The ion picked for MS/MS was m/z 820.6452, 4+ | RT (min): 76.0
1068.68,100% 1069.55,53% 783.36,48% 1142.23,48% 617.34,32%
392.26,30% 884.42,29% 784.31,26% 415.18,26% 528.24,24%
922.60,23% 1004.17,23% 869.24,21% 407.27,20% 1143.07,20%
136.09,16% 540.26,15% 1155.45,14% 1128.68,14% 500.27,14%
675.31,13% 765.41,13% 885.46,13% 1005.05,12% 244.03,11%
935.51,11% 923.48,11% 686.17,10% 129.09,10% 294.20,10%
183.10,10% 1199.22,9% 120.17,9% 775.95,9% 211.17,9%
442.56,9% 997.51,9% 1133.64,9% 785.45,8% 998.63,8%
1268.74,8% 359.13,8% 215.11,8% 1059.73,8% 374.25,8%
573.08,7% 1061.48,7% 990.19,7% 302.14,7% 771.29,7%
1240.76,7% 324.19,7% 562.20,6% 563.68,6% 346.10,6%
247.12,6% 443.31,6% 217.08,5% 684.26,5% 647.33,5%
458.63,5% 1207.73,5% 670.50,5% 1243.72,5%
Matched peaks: {"120.17": "imm. F", "129.09": "y_1-H2O", "136.09": "imm. Y", "215.11": "b_2", "244.03": "y_2", "392.26": "y_7 2+", "415.18": "b_4", "617.34": "b_12 2+", "686.17": "y_6", "765.41": "y_7-H2O", "783.36": "y_7", "784.31": "y_7 13C", "869.24": "b_8", "884.42": "y_8", "885.46": "y_8 13C", "922.60": "b_17 2+", "997.51": "y_9", "1004.17": "b_18 2+", "1068.68": "b_19 2+", "1142.23": "b_20 2+"}
Call: VDAESHMVGSYGPRVEEYEFLTPLEEAPK
Est. probability: 0.99
Elemental formula: C146H219N35O49S | Monoisotopic mass: 3278.5442 Da | Share of listed intensity explained: 53% | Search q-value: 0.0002 | Measured neutral mass: 3278.552 Da | Residues the ladder does not order: V1-D2, A3-E4, S5-V8, G9-G12, P13-E17, L24-A27, P28-K29

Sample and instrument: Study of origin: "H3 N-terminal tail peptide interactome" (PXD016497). Sample: Xenopus laevis. Conditions of this sample: material: egg extract; extract: biotinylated H3.3 N-terminal tail peptide pull-down, streptavidin beads. Proteolytic enzyme: trypsin. Spectra were acquired by HCD fragmentation; the instrument was Orbitrap Fusion. Fragment masses are of low resolution, good to about 0.5 m/z.